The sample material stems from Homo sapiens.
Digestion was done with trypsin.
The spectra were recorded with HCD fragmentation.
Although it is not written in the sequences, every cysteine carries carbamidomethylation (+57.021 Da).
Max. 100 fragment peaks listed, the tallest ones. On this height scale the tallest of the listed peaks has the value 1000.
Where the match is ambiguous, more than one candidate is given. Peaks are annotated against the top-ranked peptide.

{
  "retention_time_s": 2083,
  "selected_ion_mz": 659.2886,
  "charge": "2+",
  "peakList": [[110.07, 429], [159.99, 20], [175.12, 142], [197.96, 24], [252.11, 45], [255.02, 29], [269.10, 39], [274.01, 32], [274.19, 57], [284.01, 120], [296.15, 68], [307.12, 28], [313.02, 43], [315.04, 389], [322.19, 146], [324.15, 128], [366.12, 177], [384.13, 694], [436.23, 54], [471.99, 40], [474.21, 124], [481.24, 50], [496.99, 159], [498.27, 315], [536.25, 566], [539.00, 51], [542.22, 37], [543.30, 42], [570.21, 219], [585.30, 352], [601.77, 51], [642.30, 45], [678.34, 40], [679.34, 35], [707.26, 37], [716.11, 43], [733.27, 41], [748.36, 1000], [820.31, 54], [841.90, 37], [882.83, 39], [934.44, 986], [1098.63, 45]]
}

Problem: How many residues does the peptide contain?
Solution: It has 10 residues.

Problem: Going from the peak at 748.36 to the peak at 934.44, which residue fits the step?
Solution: The step is 186.08; tryptophan (W) has residue mass 186.08 and matches it.

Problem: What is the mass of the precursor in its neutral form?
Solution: Neutral mass = 2 × (m/z − 1.00728) = 1316.563 Da.

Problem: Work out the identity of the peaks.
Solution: y1 +R 175.12, y4 +PPE 498.27, y5 +S 585.30, y6 +Y 748.36, y7 +W 934.44, y8^2+ +H 536.25, y9^2+ +M 601.77, b3 +N(+0.98)MH 384.13, b4 +W 570.21, b5 +Y 733.27, b6 +S 820.31, y4-NH3 481.24, b3-H2O 366.12, a4 542.22, int(MH) 269.10, int(HW-CO) 296.15, int(HW) 324.15, Imm-H 110.07

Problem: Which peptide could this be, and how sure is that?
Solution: N(+0.98)MHWYSPPER
Certainty: 99%

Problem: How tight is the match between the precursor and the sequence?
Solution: The error is +1.4 ppm, given a calculated m/z of 659.2877.

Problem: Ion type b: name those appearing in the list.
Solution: b3, b4, b5 and b6.